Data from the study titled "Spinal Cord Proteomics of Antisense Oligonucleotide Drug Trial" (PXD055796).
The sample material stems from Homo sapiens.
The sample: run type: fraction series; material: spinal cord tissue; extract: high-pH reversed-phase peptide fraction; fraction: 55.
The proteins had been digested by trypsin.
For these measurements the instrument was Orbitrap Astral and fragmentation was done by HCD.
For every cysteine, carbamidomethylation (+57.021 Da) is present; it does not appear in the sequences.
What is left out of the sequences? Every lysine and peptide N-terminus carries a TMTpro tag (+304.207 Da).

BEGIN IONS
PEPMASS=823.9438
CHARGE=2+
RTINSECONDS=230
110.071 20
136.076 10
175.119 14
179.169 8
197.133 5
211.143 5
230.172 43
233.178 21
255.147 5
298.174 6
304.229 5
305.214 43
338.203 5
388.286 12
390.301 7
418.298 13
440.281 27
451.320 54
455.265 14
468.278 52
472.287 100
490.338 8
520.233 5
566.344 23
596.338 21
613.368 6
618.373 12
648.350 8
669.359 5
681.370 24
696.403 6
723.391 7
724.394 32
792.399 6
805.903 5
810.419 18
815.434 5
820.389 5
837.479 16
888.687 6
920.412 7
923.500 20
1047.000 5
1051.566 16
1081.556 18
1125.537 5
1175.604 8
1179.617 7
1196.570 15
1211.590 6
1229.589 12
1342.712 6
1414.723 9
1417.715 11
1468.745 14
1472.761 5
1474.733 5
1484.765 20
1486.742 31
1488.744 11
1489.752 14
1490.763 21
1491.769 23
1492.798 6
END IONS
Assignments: imm(Y) (136.076), whole tag (305.214), a_1 (440.281), y_1 (451.320), b_1 (468.278), y_2 (566.344), b_2 (596.338), y_3 (681.370), a_3 (696.403), b_3 (724.394), y_4-H2O (792.399), y_4 (810.419), precursor-NH3++ (815.434), b_4 (837.479), y_5 (923.500), y_6 (1051.566), b_6 (1081.556), y_7 (1179.617), b_7 (1196.570)
Suggested sequence: YQQLEDDK, 0.99
Modifications: only the fixed ones
Formula: C60[13C]14H117N13[15N]4O24
Monoisotopic mass: 1645.8808 Da
Explained intensity: 42%
Bonds covered: 7 of 7
Measured neutral mass: 1645.873 Da
Peptide ends: one end was not made by the enzyme
Residues whose order the peaks leave open: none